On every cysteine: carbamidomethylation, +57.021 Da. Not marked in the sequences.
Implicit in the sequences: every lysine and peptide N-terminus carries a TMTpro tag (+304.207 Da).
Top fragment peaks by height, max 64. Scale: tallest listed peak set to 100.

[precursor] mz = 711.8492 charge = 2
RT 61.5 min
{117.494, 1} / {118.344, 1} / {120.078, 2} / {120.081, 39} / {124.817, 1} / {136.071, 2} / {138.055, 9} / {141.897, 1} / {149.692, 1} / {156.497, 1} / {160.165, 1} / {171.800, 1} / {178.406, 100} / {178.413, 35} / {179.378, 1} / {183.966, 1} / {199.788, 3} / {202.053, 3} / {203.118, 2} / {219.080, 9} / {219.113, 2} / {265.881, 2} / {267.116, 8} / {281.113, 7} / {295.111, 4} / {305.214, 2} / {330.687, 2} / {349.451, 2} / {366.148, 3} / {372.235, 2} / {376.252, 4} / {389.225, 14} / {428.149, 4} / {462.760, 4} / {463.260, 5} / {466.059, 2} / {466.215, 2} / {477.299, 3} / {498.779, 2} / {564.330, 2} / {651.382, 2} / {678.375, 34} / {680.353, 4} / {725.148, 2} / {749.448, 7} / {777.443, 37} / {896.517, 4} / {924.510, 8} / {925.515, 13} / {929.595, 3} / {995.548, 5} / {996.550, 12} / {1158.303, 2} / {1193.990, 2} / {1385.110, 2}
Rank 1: ATSNVFAM(+15.99)FD, very high
Modifications: oxidation on M8
Formula: C57[13C]7H96N12[15N]2O20S
Calculated monoisotopic mass: 1421.6822 Da
Precursor error: +1.2 ppm
Explained intensity: 37%
Backbone bonds with an ion: 8 of 9
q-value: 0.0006
Neutral mass: 1421.684 Da
What each peak is:
Imm-F: 120.081
y2: 281.113
tag ion: 305.214
internal FAM(+15.99): 366.148
b1: 376.252
y3: 428.149
b2: 477.299
b3: 564.330
b4: 678.375
a5: 749.448
b5: 777.443
a6: 896.517
b6: 924.510
b7: 995.548

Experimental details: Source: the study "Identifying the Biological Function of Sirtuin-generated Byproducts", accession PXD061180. Sampled organism(s): Homo sapiens. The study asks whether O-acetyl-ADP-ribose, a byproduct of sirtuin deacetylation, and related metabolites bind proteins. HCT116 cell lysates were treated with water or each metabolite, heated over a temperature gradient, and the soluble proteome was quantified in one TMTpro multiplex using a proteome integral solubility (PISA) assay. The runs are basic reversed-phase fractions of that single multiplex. The sample: strain: HCT116; material: cell lysate; extract: soluble fraction after 48-58 °C heat gradient; multiplexed treatments: water control, O-acetyl-ADP-ribose, ADP-ribose, nicotinamide, NAD, AMP (1 mM each). Enzymatic digestion was performed using trypsin. Data were collected with HCD fragmentation on Orbitrap Fusion Lumos.